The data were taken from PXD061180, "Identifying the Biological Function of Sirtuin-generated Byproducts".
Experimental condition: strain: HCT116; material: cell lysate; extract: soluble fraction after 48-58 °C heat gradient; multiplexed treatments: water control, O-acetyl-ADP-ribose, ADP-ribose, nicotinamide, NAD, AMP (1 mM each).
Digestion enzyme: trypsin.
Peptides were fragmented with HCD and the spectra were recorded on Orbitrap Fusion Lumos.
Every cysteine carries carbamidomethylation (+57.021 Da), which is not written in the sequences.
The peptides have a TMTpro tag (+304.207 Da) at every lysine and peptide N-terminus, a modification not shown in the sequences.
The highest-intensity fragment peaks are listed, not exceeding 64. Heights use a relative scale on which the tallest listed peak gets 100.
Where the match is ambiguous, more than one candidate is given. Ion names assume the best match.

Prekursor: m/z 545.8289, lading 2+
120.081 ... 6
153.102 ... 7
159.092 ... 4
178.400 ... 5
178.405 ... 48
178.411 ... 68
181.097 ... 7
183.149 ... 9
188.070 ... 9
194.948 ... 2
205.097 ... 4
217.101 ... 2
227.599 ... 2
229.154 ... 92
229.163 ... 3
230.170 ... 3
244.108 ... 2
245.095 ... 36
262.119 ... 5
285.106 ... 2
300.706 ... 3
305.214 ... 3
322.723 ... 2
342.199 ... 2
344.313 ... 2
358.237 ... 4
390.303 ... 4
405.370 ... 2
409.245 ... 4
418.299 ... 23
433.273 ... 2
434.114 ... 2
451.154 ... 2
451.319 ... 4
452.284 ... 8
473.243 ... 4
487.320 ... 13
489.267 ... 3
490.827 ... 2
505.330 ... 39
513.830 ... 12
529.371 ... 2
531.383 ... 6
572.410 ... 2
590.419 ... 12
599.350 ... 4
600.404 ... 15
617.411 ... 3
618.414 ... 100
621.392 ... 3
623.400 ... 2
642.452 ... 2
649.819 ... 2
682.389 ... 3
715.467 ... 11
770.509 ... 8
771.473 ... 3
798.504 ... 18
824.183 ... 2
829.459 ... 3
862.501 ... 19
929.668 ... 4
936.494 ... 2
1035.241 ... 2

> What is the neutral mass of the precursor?
1089.643 Da, where the mass equals 2 times (m/z − 1.00728).

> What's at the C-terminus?
L/I, leucine or isoleucine.

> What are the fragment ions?
229.15 y2 +PI
473.24 y4 +PM[Oxidation]
418.30 b1 +L
505.33 b2 +S
618.41 b3 +L
715.47 b4 +P
862.50 b5 +M[Oxidation]
409.25 y4-CH4SO
487.32 b2-H2O
600.40 b3-H2O
798.50 b5-CH4SO
390.30 a1
590.42 a3
513.83 prec-CH4SO^2
217.10 internal PM[Oxidation]-CO
245.10 internal PM[Oxidation]
305.21 intact tag

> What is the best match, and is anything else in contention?
LSLPM[Oxidation]PI 90%

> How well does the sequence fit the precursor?
Calc. m/z 545.8287, error +0.4 ppm.

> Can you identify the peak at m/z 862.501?
The ion observed at m/z 862.501 is b5. It represents the first 5 residues (LSLPM), charge 1+.